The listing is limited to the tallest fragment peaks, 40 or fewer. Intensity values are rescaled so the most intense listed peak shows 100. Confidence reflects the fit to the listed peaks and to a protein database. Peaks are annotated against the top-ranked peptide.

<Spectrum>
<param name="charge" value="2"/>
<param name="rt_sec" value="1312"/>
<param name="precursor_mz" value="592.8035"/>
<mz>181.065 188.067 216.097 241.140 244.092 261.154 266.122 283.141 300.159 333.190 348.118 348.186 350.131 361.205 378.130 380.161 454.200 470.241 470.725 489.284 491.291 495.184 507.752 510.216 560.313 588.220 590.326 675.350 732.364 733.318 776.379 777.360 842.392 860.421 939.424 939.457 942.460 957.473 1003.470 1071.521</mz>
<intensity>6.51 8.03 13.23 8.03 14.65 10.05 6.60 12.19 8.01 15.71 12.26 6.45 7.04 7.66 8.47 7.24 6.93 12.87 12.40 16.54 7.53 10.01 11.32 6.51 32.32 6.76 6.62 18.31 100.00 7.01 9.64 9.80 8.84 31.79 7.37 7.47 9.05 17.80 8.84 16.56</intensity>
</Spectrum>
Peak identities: 732.364 is y8+; 560.313 is y6+; 860.421 is y9+; 675.350 is y7+; 957.473 is y10+; 1071.521 is y12+; 489.284 is y5+; 333.190 is y3+; 244.092 is internal-GDA; 470.241 is y10-H2O++; 470.725 is y10-NH3++; 283.141 is internal-GPQ; 507.752 is y11++; 939.457 is y10-H2O+
Likeliest peptide: IGGPQGDAGVTGR
Estimated probability: 99%
Close rivals: none in contention
Elemental formula: C48H81N17O18
Precursor error: -1.8 ppm
Intensity explained: 60%
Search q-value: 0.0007
Protein match: S-adenosylmethionine synthase isoform type-1 (Mat1a, P13444)
Location: 253-265
Precursor neutral mass: 1183.592 Da
Cleavage: one end was not made by the enzyme

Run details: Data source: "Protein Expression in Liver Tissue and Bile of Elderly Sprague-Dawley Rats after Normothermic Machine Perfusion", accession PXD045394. Taxonomy: Rattus norvegicus. Recorded for this sample: strain: Sprague-Dawley; material: liver tissue. Cleavage enzyme: trypsin. Acquired on impact II.